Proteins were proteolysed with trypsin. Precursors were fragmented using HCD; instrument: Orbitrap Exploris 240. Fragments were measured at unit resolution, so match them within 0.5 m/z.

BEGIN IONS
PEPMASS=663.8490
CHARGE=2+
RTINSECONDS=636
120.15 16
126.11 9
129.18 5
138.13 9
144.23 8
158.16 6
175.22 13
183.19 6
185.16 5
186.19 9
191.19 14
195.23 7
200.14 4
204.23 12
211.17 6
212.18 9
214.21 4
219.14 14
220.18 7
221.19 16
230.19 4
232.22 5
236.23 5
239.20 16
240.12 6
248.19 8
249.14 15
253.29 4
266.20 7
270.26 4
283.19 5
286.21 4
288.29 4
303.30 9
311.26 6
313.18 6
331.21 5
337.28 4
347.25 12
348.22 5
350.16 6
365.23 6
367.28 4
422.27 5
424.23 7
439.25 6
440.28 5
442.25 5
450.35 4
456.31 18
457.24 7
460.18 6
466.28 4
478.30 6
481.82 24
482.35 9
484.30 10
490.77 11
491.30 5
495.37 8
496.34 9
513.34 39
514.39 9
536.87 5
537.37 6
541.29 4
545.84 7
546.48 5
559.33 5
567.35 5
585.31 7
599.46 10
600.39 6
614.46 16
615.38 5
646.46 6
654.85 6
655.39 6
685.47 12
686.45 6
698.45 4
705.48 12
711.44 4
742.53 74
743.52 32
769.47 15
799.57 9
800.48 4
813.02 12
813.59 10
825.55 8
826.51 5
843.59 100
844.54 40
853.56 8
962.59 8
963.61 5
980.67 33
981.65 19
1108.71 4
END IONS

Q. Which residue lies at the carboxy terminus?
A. R = arginine.

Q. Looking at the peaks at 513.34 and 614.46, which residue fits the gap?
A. Peak-to-peak difference 101.12; matches threonine (T), residue mass 101.05.

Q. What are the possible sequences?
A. FAQHTGATPIAGR
Chance of being right: 99%
Alternatives: none found

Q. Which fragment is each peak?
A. 158.16 -> y1-NH3 | 175.22 -> y1 | 191.19 -> a2 | 214.21 -> y2-H2O | 219.14 -> b2 | 232.22 -> y2 | 286.21 -> y3-NH3 | 303.30 -> y3 | 347.25 -> b3 | 422.27 -> y9 2+ | 456.31 -> a4 | 466.28 -> b4-H2O | 484.30 -> b4 | 490.77 -> y10 2+ | 495.37 -> y5-H2O | 496.34 -> y5-NH3 | 513.34 -> y5 | 514.39 -> y5 isotope | 567.35 -> b5-H2O | 585.31 -> b5 | 614.46 -> y6 | 615.38 -> y6 isotope | 685.47 -> y7 | 686.45 -> y7 isotope | 742.53 -> y8 | 743.52 -> y8 isotope | 825.55 -> y9-H2O | 843.59 -> y9 | 844.54 -> y9 isotope | 962.59 -> y10-H2O | 980.67 -> y10 | 981.65 -> y10 isotope | 1108.71 -> y11